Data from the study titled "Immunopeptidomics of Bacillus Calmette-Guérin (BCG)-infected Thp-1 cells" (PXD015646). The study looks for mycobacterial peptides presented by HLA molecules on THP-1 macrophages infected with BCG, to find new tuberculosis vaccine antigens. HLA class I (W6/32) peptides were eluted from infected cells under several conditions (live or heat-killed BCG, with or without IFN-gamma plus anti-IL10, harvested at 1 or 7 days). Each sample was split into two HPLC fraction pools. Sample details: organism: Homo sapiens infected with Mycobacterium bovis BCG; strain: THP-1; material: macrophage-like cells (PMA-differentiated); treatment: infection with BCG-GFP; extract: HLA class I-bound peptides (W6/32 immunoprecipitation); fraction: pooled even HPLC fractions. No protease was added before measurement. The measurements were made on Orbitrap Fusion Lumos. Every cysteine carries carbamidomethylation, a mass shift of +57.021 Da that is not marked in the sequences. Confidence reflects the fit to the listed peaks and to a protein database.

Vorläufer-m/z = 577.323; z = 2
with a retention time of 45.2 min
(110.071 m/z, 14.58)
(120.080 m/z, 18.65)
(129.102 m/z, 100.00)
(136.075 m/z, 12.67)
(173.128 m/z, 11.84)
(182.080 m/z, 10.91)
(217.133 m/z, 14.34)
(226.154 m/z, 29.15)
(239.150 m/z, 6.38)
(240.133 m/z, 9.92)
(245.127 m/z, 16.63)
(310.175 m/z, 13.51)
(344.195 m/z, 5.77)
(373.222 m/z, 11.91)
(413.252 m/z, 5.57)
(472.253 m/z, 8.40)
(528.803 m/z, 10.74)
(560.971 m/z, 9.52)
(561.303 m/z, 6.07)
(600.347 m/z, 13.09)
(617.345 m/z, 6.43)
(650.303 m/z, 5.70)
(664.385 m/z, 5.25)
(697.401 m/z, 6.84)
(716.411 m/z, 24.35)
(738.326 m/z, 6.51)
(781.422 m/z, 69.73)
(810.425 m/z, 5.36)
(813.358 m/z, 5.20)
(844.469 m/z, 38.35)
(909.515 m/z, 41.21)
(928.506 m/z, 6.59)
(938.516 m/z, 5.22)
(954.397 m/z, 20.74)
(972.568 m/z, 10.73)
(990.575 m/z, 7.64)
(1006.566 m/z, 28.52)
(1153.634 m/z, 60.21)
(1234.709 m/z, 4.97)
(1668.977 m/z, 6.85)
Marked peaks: 182.080 = y1, 310.175 = y2, 781.422 = y6, 909.515 = y7, 1006.566 = y8, 245.127 = b2, 373.222 = b3, 617.345 = b5, 716.411 = b6, 844.469 = b7, 972.568 = b8, 217.133 = a2, 1153.634 = precursor, 226.154 = int PK, 344.195 = int PFV, 472.253 = int PFVQ, 600.347 = int PFVQK, 697.401 = int PKPFVQ, 120.080 = imm F, 136.075 = imm Y
Candidate: FPKPFVQKY
Estimated confidence: 99%
Other contenders: none
Modified residues: none | Theoretical neutral mass: 1152.6332 Da | Explained intensity: 63% | Bonds covered: 7 of 8 | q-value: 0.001 | Protein: Lysine-specific demethylase 7A (KDM7A, Q6ZMT4) | Location: 261-269 | Measured neutral mass: 1152.631 Da